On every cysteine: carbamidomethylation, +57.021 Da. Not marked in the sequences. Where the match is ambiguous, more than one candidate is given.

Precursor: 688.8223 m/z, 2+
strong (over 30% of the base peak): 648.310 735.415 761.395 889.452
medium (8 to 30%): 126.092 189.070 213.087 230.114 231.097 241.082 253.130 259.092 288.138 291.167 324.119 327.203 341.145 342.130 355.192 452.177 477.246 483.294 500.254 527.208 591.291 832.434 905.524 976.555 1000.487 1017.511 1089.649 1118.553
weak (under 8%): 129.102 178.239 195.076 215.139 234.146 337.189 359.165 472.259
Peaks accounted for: y2 234.146, y3 291.167, y4 477.246, y5 591.291, y6 648.310, y7 761.395, y8 832.434, y9 889.452, y10 1017.511, y11 1118.553, b2 259.092, y1-H2O 129.102, y10-NH3 1000.487, y10-H2O 2+ 500.254, b2-H2O 241.082, b3-H2O 342.130, b5-H2O 527.208, a2 231.097, int(TQ) 230.114
Peptide: EETQGALGNWGSK [strong, 90%]
Mods: none | Chemical formula: C58H89N17O22 | Precursor mass error: -4.9 ppm | Explained intensity: 62% | Cleavages seen: 10 of 12 | Species: Moorella thermoacetica | Precursor neutral mass: 1375.630 Da | Order not shown by the fragments: S12-K13

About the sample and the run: organism=Moorella thermoacetica ATCC 39073. Experimental condition: strain: ATCC 39073. Digestion of the proteins employed trypsin. MS/MS on Orbitrap Fusion Lumos, fragmentation by HCD.